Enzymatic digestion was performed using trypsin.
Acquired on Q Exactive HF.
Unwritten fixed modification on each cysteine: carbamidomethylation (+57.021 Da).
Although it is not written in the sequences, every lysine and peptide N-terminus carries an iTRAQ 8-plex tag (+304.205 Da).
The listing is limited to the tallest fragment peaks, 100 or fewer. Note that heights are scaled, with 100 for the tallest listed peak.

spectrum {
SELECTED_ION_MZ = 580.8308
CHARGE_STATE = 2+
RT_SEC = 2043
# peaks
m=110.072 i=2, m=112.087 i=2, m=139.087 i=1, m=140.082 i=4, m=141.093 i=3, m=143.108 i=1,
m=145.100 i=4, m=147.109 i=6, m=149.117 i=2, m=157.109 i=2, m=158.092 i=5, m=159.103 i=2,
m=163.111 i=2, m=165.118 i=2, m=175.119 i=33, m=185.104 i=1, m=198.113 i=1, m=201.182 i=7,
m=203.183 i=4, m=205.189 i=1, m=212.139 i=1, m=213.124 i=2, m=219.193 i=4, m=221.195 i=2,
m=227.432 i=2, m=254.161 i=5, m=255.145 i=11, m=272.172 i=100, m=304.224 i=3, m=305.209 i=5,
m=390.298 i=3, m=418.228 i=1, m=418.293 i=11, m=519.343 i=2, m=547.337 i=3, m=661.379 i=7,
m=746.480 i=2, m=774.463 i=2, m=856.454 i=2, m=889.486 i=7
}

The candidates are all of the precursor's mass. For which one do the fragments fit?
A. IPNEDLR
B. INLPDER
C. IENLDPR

Answer: C

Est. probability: 0.98
Peak labels: 175.12 is y1+, 272.17 is y2+, 418.29 is b1+, 547.34 is b2+, 661.38 is b3+, 774.46 is b4+, 889.49 is b5+, 157.11 is y1-H2O+, 158.09 is y1-NH3+, 254.16 is y2-H2O+, 255.15 is y2-NH3+, 390.30 is a1+, 519.34 is a2+, 112.09 is Imm-R-NH3, 305.21 is intact tag